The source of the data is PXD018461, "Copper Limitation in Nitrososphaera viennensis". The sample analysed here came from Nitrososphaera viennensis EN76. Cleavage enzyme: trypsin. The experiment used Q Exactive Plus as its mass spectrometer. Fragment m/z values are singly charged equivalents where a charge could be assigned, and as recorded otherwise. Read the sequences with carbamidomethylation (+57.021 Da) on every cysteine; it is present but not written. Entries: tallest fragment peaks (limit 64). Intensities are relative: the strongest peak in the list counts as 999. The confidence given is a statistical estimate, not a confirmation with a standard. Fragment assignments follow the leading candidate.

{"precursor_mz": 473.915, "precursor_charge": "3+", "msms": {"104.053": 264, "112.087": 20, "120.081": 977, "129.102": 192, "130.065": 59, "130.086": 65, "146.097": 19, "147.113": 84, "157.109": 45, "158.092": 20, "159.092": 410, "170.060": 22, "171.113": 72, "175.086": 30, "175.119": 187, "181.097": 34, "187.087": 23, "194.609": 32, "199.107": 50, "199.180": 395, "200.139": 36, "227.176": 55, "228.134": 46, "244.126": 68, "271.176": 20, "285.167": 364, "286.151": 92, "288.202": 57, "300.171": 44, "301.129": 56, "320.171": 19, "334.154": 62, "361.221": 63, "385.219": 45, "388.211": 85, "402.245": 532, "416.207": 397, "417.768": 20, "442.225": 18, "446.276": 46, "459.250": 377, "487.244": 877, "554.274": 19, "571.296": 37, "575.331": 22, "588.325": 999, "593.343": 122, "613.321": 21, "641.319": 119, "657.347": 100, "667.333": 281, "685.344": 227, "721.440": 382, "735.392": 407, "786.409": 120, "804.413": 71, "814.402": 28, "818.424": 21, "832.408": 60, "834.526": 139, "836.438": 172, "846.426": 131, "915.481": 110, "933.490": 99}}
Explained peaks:
104.05 imm. M
112.09 imm. R-17
120.08 imm. F
157.11 y1-18
158.09 y1-17
159.09 imm. W
171.11 PT-28 internal
175.12 y1
181.10 PT-18 internal
199.11 PT internal
200.14 NI-28 internal
228.13 NI internal
244.13 b4^2
271.18 y2-17
285.17 b2
286.15 y4-17^2
288.20 y2
301.13 WN internal
334.15 FW internal
385.22 y3-17
388.21 a3
402.25 y3
416.21 b3
459.25 a4
487.24 b4
571.30 y4-17
588.33 y4
657.35 a6
667.33 b6-18
685.34 b6
735.39 y5
804.41 a7
814.40 b7-18
818.42 y6-18
832.41 b7
836.44 y6
915.48 y7-18
933.49 y7
What it could be:
* RQMAPTFWNIR (prob. 99%)
Modifications: none
Calculated mass: 1418.7241 Da
Share of listed intensity explained: 78%
Bond coverage: 9 of 10
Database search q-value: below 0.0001
Residues whose order the peaks leave open: R1-Q2